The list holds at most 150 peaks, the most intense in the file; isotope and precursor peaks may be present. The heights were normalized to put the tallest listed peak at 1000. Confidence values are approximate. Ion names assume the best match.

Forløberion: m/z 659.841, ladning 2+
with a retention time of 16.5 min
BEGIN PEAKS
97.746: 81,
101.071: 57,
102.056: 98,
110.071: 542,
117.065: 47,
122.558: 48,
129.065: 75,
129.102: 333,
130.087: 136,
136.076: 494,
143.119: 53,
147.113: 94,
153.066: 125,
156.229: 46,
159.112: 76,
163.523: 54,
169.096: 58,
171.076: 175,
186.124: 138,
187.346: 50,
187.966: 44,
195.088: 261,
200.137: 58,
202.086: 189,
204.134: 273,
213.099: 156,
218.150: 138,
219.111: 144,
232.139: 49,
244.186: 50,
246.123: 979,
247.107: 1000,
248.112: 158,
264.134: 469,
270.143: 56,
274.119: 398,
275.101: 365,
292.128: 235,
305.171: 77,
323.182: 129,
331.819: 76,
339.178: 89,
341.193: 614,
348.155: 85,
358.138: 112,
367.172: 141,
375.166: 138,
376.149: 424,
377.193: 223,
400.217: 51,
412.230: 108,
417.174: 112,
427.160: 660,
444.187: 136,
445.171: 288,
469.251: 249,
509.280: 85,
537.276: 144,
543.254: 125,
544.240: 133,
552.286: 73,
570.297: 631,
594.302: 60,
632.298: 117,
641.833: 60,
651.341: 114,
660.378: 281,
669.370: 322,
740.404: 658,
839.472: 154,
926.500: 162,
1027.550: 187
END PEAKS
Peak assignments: 101.071 is a1; 110.071 is imm H; 129.065 is internal GA; 129.102 is y1-H2O; 130.087 is y1-NH3; 136.076 is imm Y; 147.113 is y1; 186.124 is y2-H2O; 195.088 is internal HG; 204.134 is y2; 264.134 is a2; 274.119 is b2-H2O; 275.101 is b2-NH3; 292.128 is b2; 323.182 is y3-H2O; 341.193 is y3; 367.172 is internal TGAH; 375.166 is b3-H2O; 376.149 is b3-NH3; 412.230 is y4; 469.251 is y5; 552.286 is y6-H2O; 570.297 is y6; 632.298 is b6-H2O; 669.370 is y7; 740.404 is y8; 839.472 is y9; 926.500 is y10; 1027.550 is y11
Leading candidate: QYTSVAVTGAHGK
Match probability: 99%
Mods: none
Chemical formula: C57H91N17O19
Theoretical neutral mass: 1317.6677 Da
Intensity explained: 54%
Bonds covered: 11 of 12
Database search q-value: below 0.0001
Source protein: UDP-N-acetylmuramate--L-alanine ligase (murC, A0A0B6AM56)
Residues: 101-113
Neutral mass: 1317.667 Da

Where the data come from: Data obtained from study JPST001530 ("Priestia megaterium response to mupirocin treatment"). Material from Priestia megaterium NBRC 15308 = ATCC 14581 was analysed. Recorded for this sample: strain: NBRC 15308 (ATCC 14581). Enzyme used for proteolysis: trypsin. Which instrument? Q Exactive.